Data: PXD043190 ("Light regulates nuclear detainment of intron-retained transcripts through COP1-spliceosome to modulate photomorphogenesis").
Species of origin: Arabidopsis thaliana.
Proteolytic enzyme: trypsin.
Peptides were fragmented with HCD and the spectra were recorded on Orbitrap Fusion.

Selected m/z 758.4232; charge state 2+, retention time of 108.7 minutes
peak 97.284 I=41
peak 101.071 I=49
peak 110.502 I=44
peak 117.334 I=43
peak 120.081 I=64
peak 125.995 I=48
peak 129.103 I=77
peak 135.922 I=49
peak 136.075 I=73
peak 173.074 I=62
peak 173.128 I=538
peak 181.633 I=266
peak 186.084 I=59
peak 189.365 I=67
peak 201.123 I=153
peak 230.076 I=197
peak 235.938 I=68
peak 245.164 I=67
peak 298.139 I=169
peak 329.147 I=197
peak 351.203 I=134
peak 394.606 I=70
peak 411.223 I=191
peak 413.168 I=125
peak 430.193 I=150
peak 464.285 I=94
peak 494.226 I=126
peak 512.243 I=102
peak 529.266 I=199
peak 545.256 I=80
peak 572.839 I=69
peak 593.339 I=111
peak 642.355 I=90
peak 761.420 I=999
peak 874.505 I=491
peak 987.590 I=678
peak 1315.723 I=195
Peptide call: TVDNVLLPAELFGK
Confidence: 0.99
Modified residues: none; Calculated monoisotopic mass: 1514.8344 Da; Mass error: -1.7 ppm; Cleavages seen: 8 of 13; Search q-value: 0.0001; Specificity: one end was not made by the enzyme; Stretches of unproven order: T1-V2, D3-N4, P8-A9, F12-K14
Fragment assignments: 351.203 (y_3), 464.285 (y_4), 593.339 (y_5), 761.420 (y_7), 874.505 (y_8), 987.590 (y_9), 1315.723 (y_12), 201.123 (b_2), 430.193 (b_4), 529.266 (b_5), 642.355 (b_6), 129.103 (y_1-H2O), 298.139 (b_3-H2O), 413.168 (b_4-NH3), 512.243 (b_5-NH3), 173.128 (a_2), 230.076 (int DN), 329.147 (int VDN), 411.223 (int LPAE), 120.081 (immonium F)